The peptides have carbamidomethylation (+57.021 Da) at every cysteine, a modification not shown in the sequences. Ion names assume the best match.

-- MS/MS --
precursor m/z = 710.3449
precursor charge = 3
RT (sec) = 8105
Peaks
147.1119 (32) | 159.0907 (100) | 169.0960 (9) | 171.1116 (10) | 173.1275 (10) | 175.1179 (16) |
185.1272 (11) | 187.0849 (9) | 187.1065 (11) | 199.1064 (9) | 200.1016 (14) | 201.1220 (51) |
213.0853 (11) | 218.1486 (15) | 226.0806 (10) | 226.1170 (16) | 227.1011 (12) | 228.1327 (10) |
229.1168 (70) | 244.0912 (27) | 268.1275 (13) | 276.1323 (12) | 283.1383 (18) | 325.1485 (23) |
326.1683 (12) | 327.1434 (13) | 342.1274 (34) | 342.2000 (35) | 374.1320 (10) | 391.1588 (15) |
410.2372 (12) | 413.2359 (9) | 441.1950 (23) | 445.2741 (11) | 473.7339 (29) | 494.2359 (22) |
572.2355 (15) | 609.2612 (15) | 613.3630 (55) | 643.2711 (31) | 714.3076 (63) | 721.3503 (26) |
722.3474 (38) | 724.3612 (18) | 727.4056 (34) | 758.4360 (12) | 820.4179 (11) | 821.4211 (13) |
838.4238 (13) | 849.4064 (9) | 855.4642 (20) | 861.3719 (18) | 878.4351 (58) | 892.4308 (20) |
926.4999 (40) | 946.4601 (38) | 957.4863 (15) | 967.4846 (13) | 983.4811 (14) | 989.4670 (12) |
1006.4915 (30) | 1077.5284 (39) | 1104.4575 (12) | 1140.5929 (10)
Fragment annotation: y1 147.1119 | y2 218.1486 | y4 445.2741 | y6 613.3630 | y7 727.4056 | y8 855.4642 | y9 926.4999 | y11 1140.5929 | b2 213.0853 | b3 342.1274 | b4 441.1950 | b5 572.2355 | b6 643.2711 | b7 714.3076 | b8 861.3719 | b10 1104.4575 | y2-NH3 201.1220 | int. NPA 283.1383 | int. PEV 326.1683 | int. FQD 391.1588
Candidate: DPEVMAAFQDVAQNPANIAK (confidence 90%)
Molecular formula: C92H145N25O31S
Monoisotopic mass: 2128.0259 Da
Error: -6.1 ppm
Intensity explained: 36%
Protein's organism: Sparus aurata
Precursor neutral mass: 2128.013 Da
Probable co-eluting peptide: DLLAQGVLDSMTR [z=2] - y1 175.1179 | b2 229.1168 | b3 342.2000 | b4 413.2359 | y4 494.2359 | y5 609.2612 | y6 722.3474 | y8 878.4351 | y9 1006.4915 | y10 1077.5284

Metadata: The origin of the sample is Sparus aurata. Experimental condition: material: skin mucus; treatment: hypoxia. The proteins had been digested by trypsin. Measurements were performed with Q Exactive as the instrument.